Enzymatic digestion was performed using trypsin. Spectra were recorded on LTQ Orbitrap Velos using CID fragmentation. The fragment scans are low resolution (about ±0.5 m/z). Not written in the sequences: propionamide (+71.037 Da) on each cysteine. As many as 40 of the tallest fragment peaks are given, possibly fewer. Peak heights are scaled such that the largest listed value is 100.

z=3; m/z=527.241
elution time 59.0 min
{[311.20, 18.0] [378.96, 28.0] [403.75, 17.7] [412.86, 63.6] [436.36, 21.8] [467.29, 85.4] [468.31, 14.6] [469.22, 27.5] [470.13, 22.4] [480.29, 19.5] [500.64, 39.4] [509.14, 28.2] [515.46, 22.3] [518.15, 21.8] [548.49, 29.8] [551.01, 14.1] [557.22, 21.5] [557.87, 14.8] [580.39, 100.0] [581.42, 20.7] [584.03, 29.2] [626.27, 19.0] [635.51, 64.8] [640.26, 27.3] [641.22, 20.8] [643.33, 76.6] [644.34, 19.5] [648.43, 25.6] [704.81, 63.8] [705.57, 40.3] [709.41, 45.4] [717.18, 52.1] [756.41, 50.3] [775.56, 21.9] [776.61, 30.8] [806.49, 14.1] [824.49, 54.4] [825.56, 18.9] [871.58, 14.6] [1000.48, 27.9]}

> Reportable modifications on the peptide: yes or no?
No modification to report.

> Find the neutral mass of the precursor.
Take the m/z, subtract 1.00728, multiply what remains by 3, and you get 1578.701 Da.

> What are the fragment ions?
311.20	y2
467.29	y3
580.39	y4
709.41	y5
824.49	y6
412.86	y6^2+
469.22	y7^2+
551.01	y8^2+
480.29	b4
643.33	b5
756.41	b6
378.96	b6^2+
436.36	b7^2+
1000.48	b8
500.64	b8^2+
557.22	b9^2+
635.51	b10^2+
717.18	b11^2+
403.75	y6-H2O^2+
548.49	b9-H2O^2+
626.27	b10-H2O^2+ or b5-NH3
468.31	y3 isotope
581.42	y4 isotope
644.34	b5 isotope
825.56	y6 isotope

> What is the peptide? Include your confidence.
GCTFYLDEIRYE
Confidence in the match: high

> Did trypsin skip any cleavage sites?
Yes, 1; the enzyme did not cut after R10.

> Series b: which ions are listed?
b4, b5, b6, b7, b8, b9, b10 and b11.

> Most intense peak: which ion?
The annotation at m/z 580.39 is y4, which stands for the last 4 residues (IRYE), charge 1+.

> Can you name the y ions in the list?
y2, y3, y4, y5, y6, y7 and y8.